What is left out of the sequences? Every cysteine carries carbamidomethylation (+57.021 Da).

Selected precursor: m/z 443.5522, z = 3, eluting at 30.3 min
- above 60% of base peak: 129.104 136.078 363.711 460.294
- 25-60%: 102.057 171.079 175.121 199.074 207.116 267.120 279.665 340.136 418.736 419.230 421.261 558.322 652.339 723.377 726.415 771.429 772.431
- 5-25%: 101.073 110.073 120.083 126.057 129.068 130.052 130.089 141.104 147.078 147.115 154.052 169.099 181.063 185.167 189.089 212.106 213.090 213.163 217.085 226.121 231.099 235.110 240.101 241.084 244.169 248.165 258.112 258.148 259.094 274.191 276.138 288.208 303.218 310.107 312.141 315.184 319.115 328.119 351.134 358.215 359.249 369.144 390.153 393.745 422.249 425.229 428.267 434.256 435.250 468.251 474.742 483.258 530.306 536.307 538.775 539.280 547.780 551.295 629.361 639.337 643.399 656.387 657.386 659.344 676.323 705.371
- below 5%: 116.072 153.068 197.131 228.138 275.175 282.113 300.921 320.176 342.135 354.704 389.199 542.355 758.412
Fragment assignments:
  175.121 y1
  274.191 y2
  421.261 y3
  558.322 y4
  279.665 y4++
  629.361 y5
  315.184 y5++
  726.415 y6
  363.711 y6++
  217.085 b2
  419.230 y7-NH3++
  483.258 y8-H2O++
  547.780 y9-H2O++
  199.074 b2-H2O
  328.119 b3-H2O
  102.057 a1
  189.089 a2
  101.073 immonium Q
  110.073 immonium H
  120.083 immonium F
Candidate sequences:
  ESEEQPAHFVR (very high)
Formula: C57H85N17O20; Theoretical neutral mass: 1327.6157 Da; Precursor error: +14.3 ppm; Cleavages seen: 7 of 10; Protein's organism: Carnobacterium maltaromaticum

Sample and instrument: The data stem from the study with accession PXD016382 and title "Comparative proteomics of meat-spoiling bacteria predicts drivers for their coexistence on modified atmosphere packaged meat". Recorded for this sample: material: bacterial cells; medium: meat simulation medium; time: exponential growth phase. Protease used: trypsin. The instrument was Q Exactive HF-X, and the fragmentation method was HCD.